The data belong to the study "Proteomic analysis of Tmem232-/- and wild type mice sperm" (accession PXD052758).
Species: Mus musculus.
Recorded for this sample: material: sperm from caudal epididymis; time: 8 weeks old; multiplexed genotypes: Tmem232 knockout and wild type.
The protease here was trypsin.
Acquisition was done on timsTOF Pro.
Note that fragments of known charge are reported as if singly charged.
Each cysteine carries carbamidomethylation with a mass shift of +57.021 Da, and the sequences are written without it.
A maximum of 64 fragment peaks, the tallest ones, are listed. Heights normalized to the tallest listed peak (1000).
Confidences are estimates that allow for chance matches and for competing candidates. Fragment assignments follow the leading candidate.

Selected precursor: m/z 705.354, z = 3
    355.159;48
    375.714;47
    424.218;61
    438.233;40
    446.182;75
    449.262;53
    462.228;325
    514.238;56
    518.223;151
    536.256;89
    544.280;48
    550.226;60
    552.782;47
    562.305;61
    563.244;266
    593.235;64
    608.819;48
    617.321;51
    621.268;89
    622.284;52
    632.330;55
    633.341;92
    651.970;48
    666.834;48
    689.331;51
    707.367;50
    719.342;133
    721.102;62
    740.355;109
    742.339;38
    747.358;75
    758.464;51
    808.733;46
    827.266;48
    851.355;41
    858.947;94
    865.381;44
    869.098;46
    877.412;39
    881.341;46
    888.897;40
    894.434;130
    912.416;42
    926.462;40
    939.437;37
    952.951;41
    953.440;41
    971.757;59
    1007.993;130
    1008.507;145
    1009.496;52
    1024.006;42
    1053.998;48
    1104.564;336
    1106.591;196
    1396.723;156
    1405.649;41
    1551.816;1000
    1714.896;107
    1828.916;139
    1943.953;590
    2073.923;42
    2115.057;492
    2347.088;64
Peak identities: y6+ (462.228); y7-NH3+ (544.280); y12++ (552.782); b5+ (563.244); y8+ (632.330); b7+ (719.342); y9+ (747.358); b8-NH3+ (865.381); y10-NH3+ (877.412); y10+ (894.434); y20++ (1007.993); y12+ (1104.564); y16+ (1551.816); y17+ (1714.896); y18+ (1828.916); y19+ (1943.953)
First choice: VADNYGVYKPLFDAVGGSGGK
Match confidence: 0.99
Mods: none
Calculated mass: 2113.0480 Da
Matched intensity: 50%
Backbone bonds with an ion: 11 of 20
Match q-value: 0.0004